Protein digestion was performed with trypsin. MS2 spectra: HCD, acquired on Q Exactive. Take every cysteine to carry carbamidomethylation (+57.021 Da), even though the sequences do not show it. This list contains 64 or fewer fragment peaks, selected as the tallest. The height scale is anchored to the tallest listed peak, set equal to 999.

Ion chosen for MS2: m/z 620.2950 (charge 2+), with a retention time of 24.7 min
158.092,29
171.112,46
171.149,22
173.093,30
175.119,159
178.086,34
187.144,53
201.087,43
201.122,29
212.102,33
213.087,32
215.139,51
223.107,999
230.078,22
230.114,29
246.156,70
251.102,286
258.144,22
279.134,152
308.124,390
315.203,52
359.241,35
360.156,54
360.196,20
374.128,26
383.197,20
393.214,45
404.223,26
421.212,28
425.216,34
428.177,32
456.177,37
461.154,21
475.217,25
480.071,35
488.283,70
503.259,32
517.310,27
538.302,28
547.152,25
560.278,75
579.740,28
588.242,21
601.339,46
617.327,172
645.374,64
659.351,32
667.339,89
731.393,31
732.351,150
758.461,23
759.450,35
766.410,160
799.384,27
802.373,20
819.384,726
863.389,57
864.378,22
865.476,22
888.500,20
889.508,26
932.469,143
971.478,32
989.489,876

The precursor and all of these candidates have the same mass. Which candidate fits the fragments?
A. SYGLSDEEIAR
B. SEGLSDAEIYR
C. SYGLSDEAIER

The answer is A.

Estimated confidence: secure, 99%
Matched peaks:
175.119: y1
246.156: y2
359.241: y3
488.283: y4
617.327: y5
732.351: y6
819.384: y7
932.469: y8
989.489: y9
251.102: b2
308.124: b3
421.212: b4
158.092: y1-NH3
971.478: y9-H2O
223.107: a2
393.214: a4
171.112: internal GL
201.122: internal LS
258.144: internal GLS
461.154: internal SDEE